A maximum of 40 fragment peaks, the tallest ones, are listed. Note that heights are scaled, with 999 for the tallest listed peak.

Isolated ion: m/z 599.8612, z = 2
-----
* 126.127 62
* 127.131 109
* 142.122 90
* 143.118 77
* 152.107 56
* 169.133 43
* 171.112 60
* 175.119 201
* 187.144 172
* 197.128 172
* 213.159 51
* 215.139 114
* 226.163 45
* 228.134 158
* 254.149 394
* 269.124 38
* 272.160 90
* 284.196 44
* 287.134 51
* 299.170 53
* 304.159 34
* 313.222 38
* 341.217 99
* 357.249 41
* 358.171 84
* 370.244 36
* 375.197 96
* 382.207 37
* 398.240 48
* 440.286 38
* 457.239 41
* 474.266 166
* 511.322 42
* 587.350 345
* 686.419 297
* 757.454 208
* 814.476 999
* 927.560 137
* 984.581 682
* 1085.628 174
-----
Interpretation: LTGLGAVLVAER
Conf.: 99%
Elemental formula: C53H95N15O16; Monoisotopic mass: 1197.7081 Da; Error: -0.2 ppm; Bonds covered: 11 of 11; Protein's organism: Actinosynnema pretiosum; Measured neutral mass: 1197.708 Da
Fragment ions: {"175.12": "y1 +R", "304.16": "y2 +E", "375.20": "y3 +A", "474.27": "y4 +V", "587.35": "y5 +L", "686.42": "y6 +V", "757.45": "y7 +A", "814.48": "y8 +G", "927.56": "y9 +L", "984.58": "y10 +G", "1085.63": "y11 +T", "215.14": "b2 +LT", "272.16": "b3 +G", "287.13": "y2-NH3", "358.17": "y3-NH3", "457.24": "y4-NH3", "197.13": "b2-H2O", "254.15": "b3-H2O", "187.14": "a2", "143.12": "int GL-CO", "171.11": "int GL", "213.16": "int VL", "228.13": "int GLG", "284.20": "int AVL", "299.17": "int GLGA", "341.22": "int LGAV"}

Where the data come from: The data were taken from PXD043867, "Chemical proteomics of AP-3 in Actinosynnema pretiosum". Origin (species): Actinosynnema pretiosum. The sample: strain: ATCC 31280; material: mycelium cell lysate; genotype: wild type; extract: photoaffinity probe pull-down, streptavidin enrichment; tmt mix: dead-YNE control probe (126) and QG-YNE AP-3 probe (127). The peptides come from proteins digested with trypsin. Precursors were fragmented using HCD; instrument: Orbitrap Fusion Lumos.